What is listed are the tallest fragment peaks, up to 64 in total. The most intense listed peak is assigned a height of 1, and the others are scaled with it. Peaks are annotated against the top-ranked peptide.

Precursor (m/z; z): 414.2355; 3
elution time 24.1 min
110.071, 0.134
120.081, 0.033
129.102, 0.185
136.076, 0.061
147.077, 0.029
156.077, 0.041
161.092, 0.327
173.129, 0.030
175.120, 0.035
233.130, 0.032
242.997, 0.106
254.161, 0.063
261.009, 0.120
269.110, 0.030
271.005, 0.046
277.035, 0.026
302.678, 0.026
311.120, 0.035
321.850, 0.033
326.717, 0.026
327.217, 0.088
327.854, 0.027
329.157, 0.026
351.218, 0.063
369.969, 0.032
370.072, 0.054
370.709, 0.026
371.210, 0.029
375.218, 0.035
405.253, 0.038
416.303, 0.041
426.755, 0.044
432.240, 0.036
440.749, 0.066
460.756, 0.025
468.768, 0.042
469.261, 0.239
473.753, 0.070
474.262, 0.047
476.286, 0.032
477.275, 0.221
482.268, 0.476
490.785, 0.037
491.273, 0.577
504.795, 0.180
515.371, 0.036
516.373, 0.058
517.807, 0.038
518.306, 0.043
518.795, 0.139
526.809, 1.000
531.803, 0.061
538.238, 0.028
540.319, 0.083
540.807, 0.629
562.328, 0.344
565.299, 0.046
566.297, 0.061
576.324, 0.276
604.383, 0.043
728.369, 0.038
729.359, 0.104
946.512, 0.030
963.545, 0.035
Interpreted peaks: y2 +AA = 161.092; b2 +PR = 254.161; b5++ +HGR = 302.678; b7++ +YL = 440.749; b8++ +T = 491.273; b9++ +V = 540.807; b10++ +A = 576.324; b7-NH3++ = 432.240; b8-H2O++ = 482.268; b9-H2O++ = 531.803; H immonium = 110.071; Y immonium = 136.076
Best hit: PRHGRYLTVAA
Reliability: very strong, 99%
Mods: none
Elemental formula: C55H89N19O14
Precursor error: +0.8 ppm
Bond coverage: 6 of 10
Residues the ladder does not order: P1-R2, H3-R5, Y6-L7

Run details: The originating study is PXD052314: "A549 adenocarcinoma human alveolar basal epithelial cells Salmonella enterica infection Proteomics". The study covers Escherichia coli and Homo sapiens. Experimental condition: strain: A549; material: cells. Keep in mind that nobody digested this sample with a protease before measuring it. Mass spectrometer Orbitrap Exploris 480, fragmentation HCD.